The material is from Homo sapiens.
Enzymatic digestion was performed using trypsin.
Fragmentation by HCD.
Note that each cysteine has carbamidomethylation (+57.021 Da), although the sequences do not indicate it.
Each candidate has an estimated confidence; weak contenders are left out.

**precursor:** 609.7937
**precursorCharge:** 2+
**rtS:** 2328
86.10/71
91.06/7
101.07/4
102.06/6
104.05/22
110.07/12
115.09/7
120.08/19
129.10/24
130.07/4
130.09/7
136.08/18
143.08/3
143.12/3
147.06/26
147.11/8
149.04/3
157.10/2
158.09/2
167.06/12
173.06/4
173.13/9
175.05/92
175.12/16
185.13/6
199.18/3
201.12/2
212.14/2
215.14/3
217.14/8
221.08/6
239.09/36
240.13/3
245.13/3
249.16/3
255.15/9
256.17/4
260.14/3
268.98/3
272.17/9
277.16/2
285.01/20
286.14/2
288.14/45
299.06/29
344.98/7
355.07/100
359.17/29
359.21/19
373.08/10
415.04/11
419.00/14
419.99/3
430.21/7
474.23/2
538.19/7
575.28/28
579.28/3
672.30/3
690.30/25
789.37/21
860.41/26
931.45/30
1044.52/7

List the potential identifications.
[Carbamyl]-MIAAVDTDSPR
Conf.: 0.99
Lower-ranked matches: none close

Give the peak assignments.
86.10  Imm-L/I
104.05  Imm-M
115.09  internal AA-CO
143.08  internal AA
147.06  a(1)
158.09  y(1)-NH3
175.05  b(1)
175.12  y(1)
185.13  internal IA
255.15  y(2)-NH3
256.17  internal IAA
260.14  a(2)
272.17  y(2)
286.14  internal AVD
288.14  b(2)
359.17  b(3)
359.21  y(3)
430.21  b(4)
474.23  y(4)
575.28  y(5)
672.30  y(6)-H2O
690.30  y(6)
789.37  y(7)
860.41  y(8)
931.45  y(9)